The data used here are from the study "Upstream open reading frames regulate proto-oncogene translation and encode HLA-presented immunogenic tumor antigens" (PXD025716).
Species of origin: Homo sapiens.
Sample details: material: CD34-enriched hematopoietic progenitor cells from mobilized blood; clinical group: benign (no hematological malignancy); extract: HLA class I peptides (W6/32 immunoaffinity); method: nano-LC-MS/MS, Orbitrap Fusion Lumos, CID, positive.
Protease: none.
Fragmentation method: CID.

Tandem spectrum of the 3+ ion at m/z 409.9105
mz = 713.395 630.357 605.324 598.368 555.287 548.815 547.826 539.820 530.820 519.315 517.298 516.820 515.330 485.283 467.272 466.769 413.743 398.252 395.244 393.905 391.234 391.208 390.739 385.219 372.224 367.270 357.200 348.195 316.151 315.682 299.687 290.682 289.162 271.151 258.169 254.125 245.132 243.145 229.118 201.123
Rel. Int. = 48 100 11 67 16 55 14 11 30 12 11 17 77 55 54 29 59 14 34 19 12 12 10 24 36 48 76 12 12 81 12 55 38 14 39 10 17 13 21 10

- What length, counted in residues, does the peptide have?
  The peptide has 10 residues.

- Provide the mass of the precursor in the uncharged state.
  The m/z less the proton mass (1.00728), all multiplied by 3, is 1226.710 Da.

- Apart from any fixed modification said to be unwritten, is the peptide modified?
  None to report.

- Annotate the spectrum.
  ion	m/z
internal LS	201.123
internal LD	229.118
b4++	243.145
y4++	258.169
internal NR	271.151
b5-H2O++	290.682
b5++	299.687
y5++	315.682
internal SLD	316.151
b6-H2O++	348.195
b6++	357.200
y6++	372.224
y3-NH3+	385.219
b3+	398.252
b7++	413.743
b4-H2O+	467.272
b4+	485.283
y4+	515.330
b9++	548.815
b5+	598.368
y5+	630.357
b6+	713.395

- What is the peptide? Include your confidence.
  RQLSLDINRL (confidence 99%)

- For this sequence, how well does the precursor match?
  Using the theoretical m/z of 409.9104, one obtains an error of +0.1 ppm.

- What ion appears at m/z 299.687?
  The m/z 299.687 peak is b5++, meaning the first 5 residues (RQLSL), charge 2+.

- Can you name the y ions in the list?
  y4, y5 and y6.